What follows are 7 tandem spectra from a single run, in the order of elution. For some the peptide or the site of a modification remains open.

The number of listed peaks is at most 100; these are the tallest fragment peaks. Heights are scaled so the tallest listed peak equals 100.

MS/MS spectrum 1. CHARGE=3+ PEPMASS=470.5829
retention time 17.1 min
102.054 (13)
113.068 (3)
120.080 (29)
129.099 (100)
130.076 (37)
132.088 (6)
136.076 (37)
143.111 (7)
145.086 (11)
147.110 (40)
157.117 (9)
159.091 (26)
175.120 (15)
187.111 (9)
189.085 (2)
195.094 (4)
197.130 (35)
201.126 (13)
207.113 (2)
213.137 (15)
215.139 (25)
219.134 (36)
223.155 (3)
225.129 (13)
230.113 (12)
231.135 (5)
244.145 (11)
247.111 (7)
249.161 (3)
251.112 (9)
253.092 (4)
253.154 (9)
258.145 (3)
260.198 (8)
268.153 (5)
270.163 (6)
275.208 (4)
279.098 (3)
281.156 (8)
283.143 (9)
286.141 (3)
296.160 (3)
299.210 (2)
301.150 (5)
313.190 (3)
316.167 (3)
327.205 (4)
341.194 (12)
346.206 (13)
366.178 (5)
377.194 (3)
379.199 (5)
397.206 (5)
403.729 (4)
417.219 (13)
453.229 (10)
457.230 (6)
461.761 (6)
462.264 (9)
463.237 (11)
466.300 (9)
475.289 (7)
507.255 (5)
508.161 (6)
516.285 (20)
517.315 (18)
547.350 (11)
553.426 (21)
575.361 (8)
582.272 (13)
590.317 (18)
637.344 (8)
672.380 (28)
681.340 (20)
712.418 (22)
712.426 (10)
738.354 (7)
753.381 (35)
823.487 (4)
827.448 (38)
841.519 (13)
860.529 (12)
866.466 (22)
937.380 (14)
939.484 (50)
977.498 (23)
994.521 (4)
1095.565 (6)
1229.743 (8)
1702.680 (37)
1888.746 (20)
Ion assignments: 275.208 = y2 +KK; 475.289 = y4 +EA; 590.317 = y5 +D; 753.381 = y6 +Y; 377.194 = y6^2+; 866.466 = y7 +I; 994.521 = y8 +Q; 1095.565 = y9 +T; 977.498 = y8-NH3; 296.160 = b3-H2O; 397.206 = b4-H2O; 102.054 = a1; 215.139 = a2; 136.076 = imm(Y)
Top hit: ELATQIYDEAKK isolated at M+1
Confidence in the match: very strong, 99%
Chemical formula: C62H101N15O22
Share of listed intensity explained: 17%
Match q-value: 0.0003

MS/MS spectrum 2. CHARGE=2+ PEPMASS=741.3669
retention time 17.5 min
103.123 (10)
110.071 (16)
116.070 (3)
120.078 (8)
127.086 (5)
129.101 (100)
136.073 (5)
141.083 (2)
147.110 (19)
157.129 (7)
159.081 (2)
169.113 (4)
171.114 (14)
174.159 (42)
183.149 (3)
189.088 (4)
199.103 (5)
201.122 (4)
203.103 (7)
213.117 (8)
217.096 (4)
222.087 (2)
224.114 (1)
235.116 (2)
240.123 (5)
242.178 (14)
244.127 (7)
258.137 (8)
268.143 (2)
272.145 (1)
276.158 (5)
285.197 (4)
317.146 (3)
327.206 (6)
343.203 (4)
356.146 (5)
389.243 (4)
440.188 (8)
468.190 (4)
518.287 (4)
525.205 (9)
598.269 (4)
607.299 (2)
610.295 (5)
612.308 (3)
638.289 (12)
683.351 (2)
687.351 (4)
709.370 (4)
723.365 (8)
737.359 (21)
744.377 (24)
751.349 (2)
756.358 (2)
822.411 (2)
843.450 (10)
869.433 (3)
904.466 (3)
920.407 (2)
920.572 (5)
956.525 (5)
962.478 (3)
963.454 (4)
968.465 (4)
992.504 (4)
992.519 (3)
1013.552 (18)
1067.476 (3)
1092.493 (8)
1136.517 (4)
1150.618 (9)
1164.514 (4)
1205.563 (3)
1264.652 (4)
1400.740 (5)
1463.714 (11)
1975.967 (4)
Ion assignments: 147.110 = y1 +K; 276.158 = y2 +E; 389.243 = y3 +L; 518.287 = y4 +E; 744.377 = y6 +PE; 843.450 = y7 +V; 956.525 = y8 +I; 1013.552 = y9 +G; 1150.618 = y10 +H; 1264.652 = y11 +N; 468.190 = b4; 525.205 = b5 +G; 638.289 = b6 +I; 737.359 = b7 +V; 963.454 = b9 +PE; 1092.493 = b10 +E; 1205.563 = b11 +L; 129.101 = y1-H2O; 189.088 = a2; 440.188 = a4; 610.295 = a6; 356.146 = internal PEE; 598.269 = internal PEELE; 110.071 = imm(H)
Top hit: TDNHGIVPEELEK isolated at M+1
Confidence in the match: very strong, 99%
Chemical formula: C63H101N17O24
Share of listed intensity explained: 52%
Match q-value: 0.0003

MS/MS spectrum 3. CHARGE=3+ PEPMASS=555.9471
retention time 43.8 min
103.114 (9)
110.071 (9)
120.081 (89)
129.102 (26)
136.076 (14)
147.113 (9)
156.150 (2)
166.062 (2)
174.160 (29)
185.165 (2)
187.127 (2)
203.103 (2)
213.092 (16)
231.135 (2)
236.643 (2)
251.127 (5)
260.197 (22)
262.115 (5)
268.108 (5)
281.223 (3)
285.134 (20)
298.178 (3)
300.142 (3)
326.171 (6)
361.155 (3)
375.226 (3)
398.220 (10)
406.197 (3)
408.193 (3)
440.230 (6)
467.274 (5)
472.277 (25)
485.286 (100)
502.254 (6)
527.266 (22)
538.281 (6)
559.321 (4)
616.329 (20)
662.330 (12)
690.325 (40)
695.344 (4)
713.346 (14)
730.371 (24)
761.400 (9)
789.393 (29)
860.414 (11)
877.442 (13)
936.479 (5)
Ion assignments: 147.113 = y1 +K; 260.197 = y2 +I; 375.226 = y3 +D; 472.277 = y4 +P; 236.643 = y4^2+; 616.329 = y6 +GS; 730.371 = y7 +N; 877.442 = y8 +F; 285.134 = b2 +FH; 398.220 = b3 +L; 527.266 = b4 +E; 690.325 = b5 +Y; 789.393 = b6 +V; 129.102 = y1-H2O; 713.346 = y7-NH3; 860.414 = y8-NH3; 662.330 = a5; 761.400 = a6; 326.171 = internal PDI; 406.197 = internal LEY; 110.071 = imm(H); 120.081 = imm(F); 136.076 = imm(Y)
Top hit: FHLEYVFNGSPDIK
Confidence in the match: very strong, 99%
Chemical formula: C79H112N18O22
Share of listed intensity explained: 65%
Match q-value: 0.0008

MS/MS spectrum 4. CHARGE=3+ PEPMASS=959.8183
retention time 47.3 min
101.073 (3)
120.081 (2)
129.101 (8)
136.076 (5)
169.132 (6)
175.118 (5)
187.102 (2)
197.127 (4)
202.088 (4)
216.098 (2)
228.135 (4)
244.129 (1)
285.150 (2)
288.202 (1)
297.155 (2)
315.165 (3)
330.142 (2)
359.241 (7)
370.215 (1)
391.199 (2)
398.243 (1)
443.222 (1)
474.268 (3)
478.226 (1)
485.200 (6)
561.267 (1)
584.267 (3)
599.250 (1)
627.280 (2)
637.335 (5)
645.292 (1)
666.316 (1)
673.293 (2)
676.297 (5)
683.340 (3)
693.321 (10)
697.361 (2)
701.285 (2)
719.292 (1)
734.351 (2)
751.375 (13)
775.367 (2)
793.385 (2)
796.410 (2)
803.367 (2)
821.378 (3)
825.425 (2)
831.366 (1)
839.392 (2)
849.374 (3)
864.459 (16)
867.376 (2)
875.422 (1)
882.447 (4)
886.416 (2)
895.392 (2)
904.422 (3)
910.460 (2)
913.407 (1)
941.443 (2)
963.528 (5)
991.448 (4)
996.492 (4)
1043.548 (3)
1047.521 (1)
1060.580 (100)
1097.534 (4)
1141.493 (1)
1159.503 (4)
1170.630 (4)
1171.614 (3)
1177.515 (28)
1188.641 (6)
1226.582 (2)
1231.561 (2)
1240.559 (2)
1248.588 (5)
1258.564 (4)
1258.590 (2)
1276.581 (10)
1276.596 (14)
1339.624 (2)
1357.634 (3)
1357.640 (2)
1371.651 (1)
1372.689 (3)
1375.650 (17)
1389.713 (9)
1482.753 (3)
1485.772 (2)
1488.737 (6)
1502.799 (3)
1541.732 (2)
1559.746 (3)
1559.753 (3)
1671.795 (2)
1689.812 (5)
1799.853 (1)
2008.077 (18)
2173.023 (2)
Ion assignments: 175.118 = y1 +R; 288.202 = y2 +L; 359.241 = y3 +A; 474.268 = y4 +D; 637.335 = y5 +Y; 751.375 = y6 +N; 864.459 = y7 +L; 963.528 = y8 +V; 1060.580 = y9 +P; 1188.641 = y10 +Q; 1389.713 = y12 +NS; 1502.799 = y13 +L; 244.129 = b2 +KD; 391.199 = b3 +F; 478.226 = b4 +S; 693.321 = b6 +TN; 904.422 = b8 +PN; 991.448 = b9 +S; 1177.515 = b11 +AD; 1276.581 = b12 +V; 1375.650 = b13 +V; 1488.737 = b14 +L; 1689.812 = b16 +NS; 734.351 = y6-NH3; 1043.548 = y9-NH3; 1170.630 = y10-H2O; 1171.614 = y10-NH3; 1372.689 = y12-NH3; 1485.772 = y13-NH3; 561.267 = b5-H2O; 676.297 = b6-NH3; 1159.503 = b11-H2O; 1258.564 = b12-H2O; 1357.640 = b13-H2O; 793.385 = b15-NH3^2+; 1671.795 = b16-H2O; 1799.853 = b17-H2O; 1248.588 = a12; 197.127 = internal PV; 216.098 = internal TN; 228.135 = internal LN; 297.155 = internal LNS-H2O; 315.165 = internal LNS; 330.142 = internal NSQ; 485.200 = internal PNSAD; 584.267 = internal PNSADV; 120.081 = imm(F); 136.076 = imm(Y)
Top hit: KDFSTNPNSADVVLNSQPVLNYDALR
Confidence in the match: very strong, 99%
Chemical formula: C125H197N35O43
Share of listed intensity explained: 69%
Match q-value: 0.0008

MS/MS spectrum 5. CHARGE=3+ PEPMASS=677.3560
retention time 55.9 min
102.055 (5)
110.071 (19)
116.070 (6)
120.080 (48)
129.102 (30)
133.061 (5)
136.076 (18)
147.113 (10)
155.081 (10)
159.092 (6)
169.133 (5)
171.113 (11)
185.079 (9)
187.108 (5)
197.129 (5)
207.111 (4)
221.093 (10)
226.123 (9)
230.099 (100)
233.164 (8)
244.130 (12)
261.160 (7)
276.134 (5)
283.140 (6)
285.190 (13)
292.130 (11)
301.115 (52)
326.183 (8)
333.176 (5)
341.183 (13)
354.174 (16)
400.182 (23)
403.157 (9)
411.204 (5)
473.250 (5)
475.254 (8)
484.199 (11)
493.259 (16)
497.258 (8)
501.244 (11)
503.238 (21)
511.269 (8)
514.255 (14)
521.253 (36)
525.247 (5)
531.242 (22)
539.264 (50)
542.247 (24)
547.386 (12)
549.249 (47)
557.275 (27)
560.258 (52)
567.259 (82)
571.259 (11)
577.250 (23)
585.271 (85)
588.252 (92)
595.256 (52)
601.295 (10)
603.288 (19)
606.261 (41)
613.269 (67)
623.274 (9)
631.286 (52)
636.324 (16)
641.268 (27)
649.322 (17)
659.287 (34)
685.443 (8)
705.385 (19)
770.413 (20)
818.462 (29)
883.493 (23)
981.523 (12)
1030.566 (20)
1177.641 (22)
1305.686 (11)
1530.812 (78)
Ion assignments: 147.113 = y1 +K; 770.413 = y7; 883.493 = y8 +I; 1030.566 = y9 +F; 1177.641 = y10 +F; 1305.686 = y12 +GA; 1530.812 = y15 +PGA; 301.115 = b3 +DNA; 400.182 = b4 +V; 129.102 = y1-H2O; 110.071 = imm(H); 120.080 = imm(F)
Top hit: DNAVVPGAGAFFISASQHLK isolated at M+1
Confidence in the match: strong, 90%
Chemical formula: C92H141N25O27
Share of listed intensity explained: 20%
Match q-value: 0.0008

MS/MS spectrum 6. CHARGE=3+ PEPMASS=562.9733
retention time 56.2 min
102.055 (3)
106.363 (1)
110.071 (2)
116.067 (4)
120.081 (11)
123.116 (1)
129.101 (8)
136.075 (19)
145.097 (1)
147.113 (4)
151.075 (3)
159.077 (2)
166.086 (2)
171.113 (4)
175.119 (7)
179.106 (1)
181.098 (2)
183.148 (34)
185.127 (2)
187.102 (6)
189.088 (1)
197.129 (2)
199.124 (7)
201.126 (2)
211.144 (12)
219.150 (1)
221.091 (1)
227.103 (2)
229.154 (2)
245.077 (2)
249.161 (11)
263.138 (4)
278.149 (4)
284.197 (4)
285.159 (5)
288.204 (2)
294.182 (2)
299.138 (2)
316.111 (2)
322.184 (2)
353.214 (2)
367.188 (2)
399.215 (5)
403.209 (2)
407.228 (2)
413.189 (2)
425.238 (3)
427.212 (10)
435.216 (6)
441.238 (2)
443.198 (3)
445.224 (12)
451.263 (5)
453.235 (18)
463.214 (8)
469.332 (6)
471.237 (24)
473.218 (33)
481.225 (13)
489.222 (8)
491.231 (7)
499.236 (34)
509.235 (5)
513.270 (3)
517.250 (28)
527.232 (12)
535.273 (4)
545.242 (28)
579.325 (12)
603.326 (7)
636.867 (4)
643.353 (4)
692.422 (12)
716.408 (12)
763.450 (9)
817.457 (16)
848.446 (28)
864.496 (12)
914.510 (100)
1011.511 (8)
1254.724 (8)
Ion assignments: 175.119 = y1 +R; 288.204 = y2 +L; 451.263 = y3 +Y; 579.325 = y4 +Q; 692.422 = y5 +L; 763.450 = y6 +A; 864.496 = y7 +T; 636.867 = y11^2+; 1254.724 = y11-H2O; 129.101 = a2; 102.055 = imm(E); 136.075 = imm(Y)
Top hit: VGEEPPTLTALQYLR
Confidence in the match: strong, 90%
Chemical formula: C76H123N19O24
Share of listed intensity explained: 14%
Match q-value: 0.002

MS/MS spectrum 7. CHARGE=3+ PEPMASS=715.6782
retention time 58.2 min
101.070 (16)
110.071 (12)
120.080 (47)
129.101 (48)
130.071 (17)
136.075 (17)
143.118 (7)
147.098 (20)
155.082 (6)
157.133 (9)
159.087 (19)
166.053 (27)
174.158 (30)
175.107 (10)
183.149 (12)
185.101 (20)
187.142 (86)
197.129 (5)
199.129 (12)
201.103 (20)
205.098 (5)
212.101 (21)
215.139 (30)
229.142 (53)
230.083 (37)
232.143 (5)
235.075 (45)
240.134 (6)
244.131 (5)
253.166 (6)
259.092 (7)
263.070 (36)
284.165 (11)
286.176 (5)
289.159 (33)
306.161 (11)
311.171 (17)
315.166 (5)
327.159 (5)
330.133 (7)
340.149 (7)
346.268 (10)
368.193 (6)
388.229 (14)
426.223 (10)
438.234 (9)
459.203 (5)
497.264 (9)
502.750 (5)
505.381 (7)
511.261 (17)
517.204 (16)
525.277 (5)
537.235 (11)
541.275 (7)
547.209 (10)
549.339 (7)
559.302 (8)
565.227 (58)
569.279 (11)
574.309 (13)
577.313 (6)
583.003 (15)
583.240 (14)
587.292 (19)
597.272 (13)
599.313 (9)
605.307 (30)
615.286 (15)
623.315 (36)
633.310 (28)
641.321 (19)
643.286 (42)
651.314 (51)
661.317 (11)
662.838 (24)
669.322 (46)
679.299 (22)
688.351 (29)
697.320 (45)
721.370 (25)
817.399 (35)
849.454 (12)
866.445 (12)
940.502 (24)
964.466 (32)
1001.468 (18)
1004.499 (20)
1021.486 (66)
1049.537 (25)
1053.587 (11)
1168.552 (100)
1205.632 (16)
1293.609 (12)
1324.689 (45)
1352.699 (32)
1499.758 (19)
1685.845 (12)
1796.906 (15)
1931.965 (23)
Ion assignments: 438.234 = y3 +YQK; 721.370 = y5 +PW; 849.454 = y6 +K; 1049.537 = y8 +AE; 525.277 = y8^2+; 1205.632 = y10 +GV; 1352.699 = y11 +F; 1499.758 = y12 +F; 1685.845 = y13 +W; 605.307 = y14^3+ +Q; 129.101 = y1-H2O; 1796.906 = y14-NH3; 101.070 = imm(Q); 120.080 = imm(F); 136.075 = imm(Y)
Top hit: DNTQWFFGVAEKPWYQK isolated at M+1
Confidence in the match: moderate, 70%
Next best: DN(+0.98)TQWFFGVAEKPWYQK, very weak, 15%
Either deamidation, or the instrument picked a heavier isotope.

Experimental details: The peptides result from digestion with trypsin.